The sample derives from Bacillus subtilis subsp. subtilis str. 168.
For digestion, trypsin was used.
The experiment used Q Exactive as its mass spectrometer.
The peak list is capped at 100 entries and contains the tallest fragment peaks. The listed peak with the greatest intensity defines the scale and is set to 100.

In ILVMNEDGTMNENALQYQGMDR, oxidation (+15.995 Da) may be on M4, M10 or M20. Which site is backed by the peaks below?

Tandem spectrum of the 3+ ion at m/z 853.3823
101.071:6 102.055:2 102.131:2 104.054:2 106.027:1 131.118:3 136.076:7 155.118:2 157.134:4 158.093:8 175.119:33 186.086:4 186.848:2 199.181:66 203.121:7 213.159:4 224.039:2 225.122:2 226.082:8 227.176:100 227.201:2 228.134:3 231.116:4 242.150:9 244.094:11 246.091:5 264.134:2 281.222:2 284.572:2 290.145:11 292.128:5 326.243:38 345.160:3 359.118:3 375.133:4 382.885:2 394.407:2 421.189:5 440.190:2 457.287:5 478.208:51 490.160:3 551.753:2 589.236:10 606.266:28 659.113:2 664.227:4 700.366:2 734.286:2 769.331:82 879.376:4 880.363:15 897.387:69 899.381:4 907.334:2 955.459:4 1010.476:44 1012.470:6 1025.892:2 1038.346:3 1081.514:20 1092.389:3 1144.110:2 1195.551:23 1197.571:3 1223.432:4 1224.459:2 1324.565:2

b_4 at 457.287 and b_6 at 700.366: consistent with M10, not with M4. The observation of y_4 at 478.208, y_6 at 769.331 and y_7 at 897.387 is consistent with M10 and inconsistent with M20. Localized to M10: ILVMNEDGTM[+15.9949]NENALQYQGMDR.

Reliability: almost certain, 99%
Peak identities: 175.12 y_1; 290.15 y_2; 421.19 y_3; 478.21 y_4; 606.27 y_5; 769.33 y_6; 897.39 y_7; 1010.48 y_8; 1081.51 y_9; 1195.55 y_10; 227.18 b_2; 326.24 b_3; 457.29 b_4; 700.37 b_6; 158.09 y_1-17; 589.24 y_5-17; 879.38 y_7-18; 880.36 y_7-17; 440.19 y_7-18^2; 955.46 b_9-18; 199.18 a_2; 186.09 int NA; 203.12 int VM-28; 213.16 int LV; 226.08 int NE-18; 231.12 int VM; 242.15 int LQ; 244.09 int NE; 246.09 int MN; 264.13 int QY-28; 292.13 int QY; 345.16 int VMN; 359.12 int NED; 375.13 int MNE; 490.16 int MNED; 101.07 imm(Q); 102.06 imm(E); 104.05 imm(M); 136.08 imm(Y)